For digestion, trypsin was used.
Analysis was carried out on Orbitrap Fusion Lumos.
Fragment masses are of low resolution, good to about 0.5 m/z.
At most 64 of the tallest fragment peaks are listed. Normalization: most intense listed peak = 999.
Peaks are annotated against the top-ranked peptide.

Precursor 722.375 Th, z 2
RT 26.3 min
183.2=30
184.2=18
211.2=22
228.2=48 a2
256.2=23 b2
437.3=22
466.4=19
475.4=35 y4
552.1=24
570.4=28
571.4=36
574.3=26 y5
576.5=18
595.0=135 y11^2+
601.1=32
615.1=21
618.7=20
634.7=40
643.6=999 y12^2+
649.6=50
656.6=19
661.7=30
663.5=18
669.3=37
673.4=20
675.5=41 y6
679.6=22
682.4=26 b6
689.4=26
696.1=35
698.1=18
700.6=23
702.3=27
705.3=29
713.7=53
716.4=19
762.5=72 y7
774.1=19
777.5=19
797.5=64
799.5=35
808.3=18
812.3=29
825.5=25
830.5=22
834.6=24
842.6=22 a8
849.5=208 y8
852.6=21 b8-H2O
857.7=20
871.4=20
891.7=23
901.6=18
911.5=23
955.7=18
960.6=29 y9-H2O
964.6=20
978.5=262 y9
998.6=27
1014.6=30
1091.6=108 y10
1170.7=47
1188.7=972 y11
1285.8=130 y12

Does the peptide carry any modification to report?
The answer is yes: carbamidomethylation on the N-terminus.

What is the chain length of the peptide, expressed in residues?
A total of 13 residues.

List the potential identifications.
(cam)-TPPIESSTVSNVR
Match probability: 0.90
Also possible: -

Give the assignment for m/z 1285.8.
The ion y12 accounts for m/z 1285.8: the last 12 residues (PPIESSTVSNVR), charge 1+.